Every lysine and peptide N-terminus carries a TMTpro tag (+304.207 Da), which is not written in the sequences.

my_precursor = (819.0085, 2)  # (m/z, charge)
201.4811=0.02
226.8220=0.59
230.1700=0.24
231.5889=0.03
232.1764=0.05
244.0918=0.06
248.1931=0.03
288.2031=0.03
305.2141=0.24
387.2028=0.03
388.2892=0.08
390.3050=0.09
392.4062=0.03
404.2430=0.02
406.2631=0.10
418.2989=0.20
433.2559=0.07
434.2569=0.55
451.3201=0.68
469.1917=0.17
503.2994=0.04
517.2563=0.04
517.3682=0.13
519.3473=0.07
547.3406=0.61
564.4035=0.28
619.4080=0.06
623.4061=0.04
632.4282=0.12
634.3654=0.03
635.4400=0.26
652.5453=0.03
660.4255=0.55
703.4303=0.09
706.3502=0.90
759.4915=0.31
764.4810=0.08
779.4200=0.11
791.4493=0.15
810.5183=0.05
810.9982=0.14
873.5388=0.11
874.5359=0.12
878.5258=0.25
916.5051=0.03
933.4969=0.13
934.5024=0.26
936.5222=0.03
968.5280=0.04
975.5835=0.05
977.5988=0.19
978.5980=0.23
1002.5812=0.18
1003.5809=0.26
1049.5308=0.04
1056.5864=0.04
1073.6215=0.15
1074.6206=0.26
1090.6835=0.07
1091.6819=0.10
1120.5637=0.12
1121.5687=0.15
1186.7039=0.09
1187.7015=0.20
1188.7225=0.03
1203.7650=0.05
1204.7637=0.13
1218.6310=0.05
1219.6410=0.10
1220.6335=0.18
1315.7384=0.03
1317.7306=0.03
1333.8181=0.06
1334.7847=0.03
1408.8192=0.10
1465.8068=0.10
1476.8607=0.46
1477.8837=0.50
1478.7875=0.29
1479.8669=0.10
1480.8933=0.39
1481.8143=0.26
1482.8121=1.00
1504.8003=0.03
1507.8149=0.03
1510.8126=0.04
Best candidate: ELIVNEALK [0.99]
Modifications: only the fixed ones
Error: -2.0 ppm
Bond coverage: 8 of 8
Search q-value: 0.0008
Organism: Bdellovibrio bacteriovorus
Precursor neutral mass: 1636.002 Da
Stretches of unproven order: none
Peak identities:
y(1)	451.3201
y(2)	564.4035
y(3)	635.4400
y(4)	764.4810
y(5)	878.5258
y(6)	977.5988
y(7)	1090.6835
y(8)	1203.7650
b(1)	434.2569
b(2)	547.3406
b(3)	660.4255
b(4)	759.4915
b(5)	873.5388
b(6)	1002.5812
b(7)	1073.6215
b(8)	1186.7039
b(7)-NH3	1056.5864
a(1)	406.2631
a(2)	519.3473
a(3)	632.4282
intact tag	305.2141
y(6) isotope	978.5980

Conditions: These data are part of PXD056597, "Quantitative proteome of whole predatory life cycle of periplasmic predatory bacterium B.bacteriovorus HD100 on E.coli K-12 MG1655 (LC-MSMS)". Organism(s): Bdellovibrio bacteriovorus HD100. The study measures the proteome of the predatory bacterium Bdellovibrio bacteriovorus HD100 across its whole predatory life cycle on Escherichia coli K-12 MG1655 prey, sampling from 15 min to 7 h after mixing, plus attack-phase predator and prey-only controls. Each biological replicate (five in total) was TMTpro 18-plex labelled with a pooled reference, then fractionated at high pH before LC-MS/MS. enzyme=trypsin. The instrument was Orbitrap Fusion Lumos.